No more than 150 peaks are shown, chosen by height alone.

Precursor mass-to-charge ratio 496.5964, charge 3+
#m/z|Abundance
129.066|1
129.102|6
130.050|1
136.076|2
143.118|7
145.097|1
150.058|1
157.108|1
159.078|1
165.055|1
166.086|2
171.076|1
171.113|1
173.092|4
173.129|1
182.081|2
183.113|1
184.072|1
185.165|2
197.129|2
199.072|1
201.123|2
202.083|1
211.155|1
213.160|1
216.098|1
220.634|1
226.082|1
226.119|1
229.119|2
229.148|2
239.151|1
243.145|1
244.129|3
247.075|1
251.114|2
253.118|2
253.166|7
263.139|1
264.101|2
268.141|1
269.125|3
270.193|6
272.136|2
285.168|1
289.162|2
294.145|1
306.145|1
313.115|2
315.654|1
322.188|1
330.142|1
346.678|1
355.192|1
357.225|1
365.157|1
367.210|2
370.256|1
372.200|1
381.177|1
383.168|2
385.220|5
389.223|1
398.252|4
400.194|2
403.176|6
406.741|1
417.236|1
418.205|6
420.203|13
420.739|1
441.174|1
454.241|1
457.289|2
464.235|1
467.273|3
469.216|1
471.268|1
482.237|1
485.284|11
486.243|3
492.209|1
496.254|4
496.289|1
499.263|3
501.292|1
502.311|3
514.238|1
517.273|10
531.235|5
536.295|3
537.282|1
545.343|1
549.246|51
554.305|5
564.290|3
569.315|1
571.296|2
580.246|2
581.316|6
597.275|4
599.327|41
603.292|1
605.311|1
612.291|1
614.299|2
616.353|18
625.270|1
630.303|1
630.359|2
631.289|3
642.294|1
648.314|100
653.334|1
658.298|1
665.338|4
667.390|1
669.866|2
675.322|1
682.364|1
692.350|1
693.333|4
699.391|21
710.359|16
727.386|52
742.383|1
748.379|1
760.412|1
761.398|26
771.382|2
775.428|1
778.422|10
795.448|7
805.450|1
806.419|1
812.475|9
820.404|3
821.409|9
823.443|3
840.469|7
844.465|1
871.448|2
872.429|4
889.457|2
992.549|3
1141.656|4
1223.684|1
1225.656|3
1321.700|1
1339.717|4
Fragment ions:
150.058 → y1
184.072 → internal-SN-H2O
185.165 → internal-LV-CO
201.123 → internal-VE-CO
202.083 → internal-SN
213.160 → internal-LV
216.098 → internal-QS
229.119 → internal-VE
243.145 → b4^2+
247.075 → y2-NH3
253.166 → b2-NH3
264.101 → y2
270.193 → b2
285.168 → internal-RQ
315.654 → y5-H2O^2+
330.142 → internal-QSN
355.192 → b6-H2O^2+
367.210 → internal-VER-H2O
370.256 → a3
372.200 → y6-H2O^2+
385.220 → internal-VER
398.252 → b3
400.194 → internal-ERN
403.176 → y3-NH3
420.203 → y3
420.739 → b7^2+
457.289 → a4
467.273 → b4-H2O
485.284 → b4
486.243 → internal-RQSN
499.263 → internal-VERN
531.235 → y4-H2O
549.246 → y4
581.316 → b5-H2O
599.327 → b5
630.303 → y5-H2O
631.289 → y5-NH3
648.314 → y5
669.866 → b11^2+
699.391 → a6
710.359 → b6-NH3
727.386 → b6
761.398 → y6
812.475 → a7
823.443 → b7-NH3
840.469 → b7
871.448 → y7-H2O
872.429 → y7-NH3
889.457 → y7
1321.700 → b11-NH3
First choice: LRQSNQLVERNM
Chance of being right: 99%
Molecular formula: C60H106N22O20S
Monoisotopic mass: 1486.7674 Da
Precursor mass error: -0.0 ppm
Backbone bonds with an ion: 10 of 11
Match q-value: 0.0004
Protein match: Synaptonemal complex protein 4 (syp-4, Q9N5K3)
Protein positions: 24-35
Protein's organism: Caenorhabditis elegans
Neutral mass: 1486.767 Da
Specificity: one end was not made by the enzyme

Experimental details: Sample species: Caenorhabditis elegans. Recorded for this sample: strain: syp-4::ha(ie29); gfp::cosa-1(meIs8); genotype: HA-tagged SYP-4, GFP-tagged COSA-1; material: meiotic nuclei from germline; time: young adult (48 hours after L1); medium: peptone-enriched nematode growth medium with E. coli OP50; treatment: bait: anti-HA antibody (SYP-4::HA); extract: anti-HA immunoprecipitation, in-gel digestion. Protein cleavage by chymotrypsin.